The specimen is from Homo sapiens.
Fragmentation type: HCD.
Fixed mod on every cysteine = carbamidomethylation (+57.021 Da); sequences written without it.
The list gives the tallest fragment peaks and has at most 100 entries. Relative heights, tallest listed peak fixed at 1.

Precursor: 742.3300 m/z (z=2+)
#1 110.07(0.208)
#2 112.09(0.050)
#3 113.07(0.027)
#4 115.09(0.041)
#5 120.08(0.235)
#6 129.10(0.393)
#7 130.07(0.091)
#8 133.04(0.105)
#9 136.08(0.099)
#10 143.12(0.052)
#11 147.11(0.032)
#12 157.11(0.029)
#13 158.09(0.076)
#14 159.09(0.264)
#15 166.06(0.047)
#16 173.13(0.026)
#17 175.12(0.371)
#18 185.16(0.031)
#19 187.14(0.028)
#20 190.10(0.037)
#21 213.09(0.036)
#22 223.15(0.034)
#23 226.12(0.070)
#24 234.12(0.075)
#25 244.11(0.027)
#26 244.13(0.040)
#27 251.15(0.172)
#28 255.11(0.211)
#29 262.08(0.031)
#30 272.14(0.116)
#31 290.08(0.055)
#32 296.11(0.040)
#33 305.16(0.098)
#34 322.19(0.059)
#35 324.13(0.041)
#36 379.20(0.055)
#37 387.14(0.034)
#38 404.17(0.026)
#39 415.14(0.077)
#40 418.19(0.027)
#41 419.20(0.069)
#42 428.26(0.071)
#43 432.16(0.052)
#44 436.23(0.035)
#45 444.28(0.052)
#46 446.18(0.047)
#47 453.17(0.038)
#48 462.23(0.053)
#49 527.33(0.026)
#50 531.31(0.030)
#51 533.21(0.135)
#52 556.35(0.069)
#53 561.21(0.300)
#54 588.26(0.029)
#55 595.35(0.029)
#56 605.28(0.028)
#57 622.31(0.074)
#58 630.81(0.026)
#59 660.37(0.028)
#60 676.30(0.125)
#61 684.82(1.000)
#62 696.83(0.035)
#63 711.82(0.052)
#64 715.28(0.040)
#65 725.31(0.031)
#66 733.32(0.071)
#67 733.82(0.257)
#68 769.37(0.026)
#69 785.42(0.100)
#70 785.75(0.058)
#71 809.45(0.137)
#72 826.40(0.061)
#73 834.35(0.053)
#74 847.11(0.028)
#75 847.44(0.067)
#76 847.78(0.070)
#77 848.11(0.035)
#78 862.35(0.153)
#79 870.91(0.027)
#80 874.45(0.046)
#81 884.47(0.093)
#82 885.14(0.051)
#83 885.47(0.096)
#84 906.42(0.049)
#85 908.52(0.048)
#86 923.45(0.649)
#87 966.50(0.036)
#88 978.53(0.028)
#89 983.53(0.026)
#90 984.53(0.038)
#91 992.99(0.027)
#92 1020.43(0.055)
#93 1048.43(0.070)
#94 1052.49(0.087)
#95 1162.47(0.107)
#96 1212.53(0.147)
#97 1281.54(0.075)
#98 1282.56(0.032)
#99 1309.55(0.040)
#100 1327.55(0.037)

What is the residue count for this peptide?
It has 11 residues.

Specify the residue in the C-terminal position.
Arginine (R)

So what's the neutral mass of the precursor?
Mass (neutral) 1482.645 Da, computed as (m/z − 1.00728) × 2.

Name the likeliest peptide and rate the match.
  DRCEPGFWNFR - near certain, 99%

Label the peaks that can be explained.
y1 175.12
y2 322.19
y3 436.23
y4 622.31
y5 769.37
y6 826.40
y7 923.45
y7^2+ 462.23
y8 1052.49
y9 1212.53
y10^2+ 684.82
b2 272.14
b3 432.16
b4 561.21
b6 715.28
b7 862.35
b8 1048.43
b9 1162.47
b10 1309.55
y1-H2O 157.11
y1-NH3 158.09
y2-NH3 305.16
y3-NH3 419.20
y4-NH3 605.28
y7-NH3 906.42
y10-NH3^2+ 676.30
b2-NH3 255.11
b3-NH3 415.14
a3 404.17
a4 533.21
a7 834.35
a8 1020.43
a10 1281.54
parent-H2O^2+ 733.32
parent-NH3^2+ 733.82
CE-CO internal 262.08
CE internal 290.08
RCE internal 446.18
immonium R-NH3 112.09
immonium F 120.08
immonium C(cam) 133.04
immonium W 159.09

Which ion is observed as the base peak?
At m/z 684.82: y10^2+, corresponding to the last 10 residues (RCEPGFWNFR), charge 2+.

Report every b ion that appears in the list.
b2, b3, b4, b6, b7, b8, b9 and b10.